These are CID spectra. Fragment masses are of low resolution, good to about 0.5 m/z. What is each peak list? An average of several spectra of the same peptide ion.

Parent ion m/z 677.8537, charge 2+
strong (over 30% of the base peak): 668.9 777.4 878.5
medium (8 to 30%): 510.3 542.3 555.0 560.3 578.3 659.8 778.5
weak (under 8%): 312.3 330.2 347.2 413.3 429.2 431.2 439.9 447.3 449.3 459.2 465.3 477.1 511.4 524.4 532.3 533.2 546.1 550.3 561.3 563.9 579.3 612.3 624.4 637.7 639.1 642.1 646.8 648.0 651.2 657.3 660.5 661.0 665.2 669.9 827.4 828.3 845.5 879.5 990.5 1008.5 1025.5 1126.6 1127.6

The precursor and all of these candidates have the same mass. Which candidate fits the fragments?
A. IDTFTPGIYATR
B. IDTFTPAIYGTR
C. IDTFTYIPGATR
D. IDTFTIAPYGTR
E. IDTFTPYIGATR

Candidate A: IDTFTPGIYATR. Matched b and y ions per candidate: 13 for A, 9 for B, 11 for C, 9 for D and 11 for E.

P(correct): 0.99
Annotated peaks: 347.2 -> y_3, 459.2 -> b_4-H2O, 510.3 -> y_4, 511.4 -> y_4 iso1, 555.0 -> y_10-H2O^2, 560.3 -> b_5-H2O, 563.9 -> y_10^2, 578.3 -> b_5, 579.3 -> b_5 iso1, 657.3 -> b_6-H2O, 668.9 -> parent-H2O^2, 777.4 -> y_7, 778.5 -> y_7 iso1, 827.4 -> b_8-H2O, 828.3 -> b_8-H2O iso1, 845.5 -> b_8, 878.5 -> y_8, 879.5 -> y_8 iso1, 1025.5 -> y_9, 1126.6 -> y_10, 1127.6 -> y_10 iso1